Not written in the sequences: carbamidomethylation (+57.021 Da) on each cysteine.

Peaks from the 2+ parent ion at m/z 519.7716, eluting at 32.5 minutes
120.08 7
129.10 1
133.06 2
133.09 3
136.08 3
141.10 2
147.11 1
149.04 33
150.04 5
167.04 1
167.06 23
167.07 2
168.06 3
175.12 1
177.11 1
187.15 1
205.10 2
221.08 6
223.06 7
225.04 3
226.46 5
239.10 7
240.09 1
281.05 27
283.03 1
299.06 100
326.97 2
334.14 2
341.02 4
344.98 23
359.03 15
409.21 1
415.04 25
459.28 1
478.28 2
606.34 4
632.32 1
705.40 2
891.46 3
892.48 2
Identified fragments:
120.08: immonium F
606.34: y5
891.46: y8
705.40: y6
205.10: b2
478.28: y4
334.14: b3
175.12: y1
409.21: y7-NH3^2
Leading candidate: FGEVQVGFR
Estimated probability: 90%
Modifications: none
Share of listed intensity explained: 7%
Bonds covered: 6 of 8
Residues whose order the peaks leave open: V6-F8

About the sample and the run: The sample: organism: Mycobacterium smegmatis; material: cell lysate immunoprecipitate; treatment: anti-FLAG pull-down; time: 12 h growth. Protease for the digest: trypsin. The spectra come from orbitrap, and fragmentation was by HCD.